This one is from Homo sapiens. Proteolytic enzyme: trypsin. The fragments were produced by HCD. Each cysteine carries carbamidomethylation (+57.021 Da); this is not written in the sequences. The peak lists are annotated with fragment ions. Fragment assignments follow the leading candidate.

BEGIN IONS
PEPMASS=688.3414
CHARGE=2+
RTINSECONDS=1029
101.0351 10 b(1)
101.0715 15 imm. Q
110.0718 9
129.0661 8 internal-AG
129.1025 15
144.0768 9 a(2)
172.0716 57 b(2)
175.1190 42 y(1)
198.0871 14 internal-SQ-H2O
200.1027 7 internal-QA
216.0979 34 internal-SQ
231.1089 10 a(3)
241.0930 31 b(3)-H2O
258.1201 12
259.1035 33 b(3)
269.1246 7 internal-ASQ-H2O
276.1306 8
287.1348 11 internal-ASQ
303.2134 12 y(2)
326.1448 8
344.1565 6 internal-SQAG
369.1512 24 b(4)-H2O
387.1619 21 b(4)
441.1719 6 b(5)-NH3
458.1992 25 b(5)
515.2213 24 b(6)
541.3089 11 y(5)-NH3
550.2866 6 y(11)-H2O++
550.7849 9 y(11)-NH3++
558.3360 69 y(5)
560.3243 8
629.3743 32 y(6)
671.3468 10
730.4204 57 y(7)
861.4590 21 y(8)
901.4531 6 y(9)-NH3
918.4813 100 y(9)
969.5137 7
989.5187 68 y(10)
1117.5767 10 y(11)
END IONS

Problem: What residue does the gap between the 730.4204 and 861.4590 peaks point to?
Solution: Difference 131.0386, in line with methionine (M) (residue mass 131.0405).

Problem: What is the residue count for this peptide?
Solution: Its length is 14 residues.

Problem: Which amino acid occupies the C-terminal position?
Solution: Arginine (R).

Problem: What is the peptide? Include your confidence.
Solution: [Carbamyl]-GASQAGMTAPGTKR
Match confidence: 99%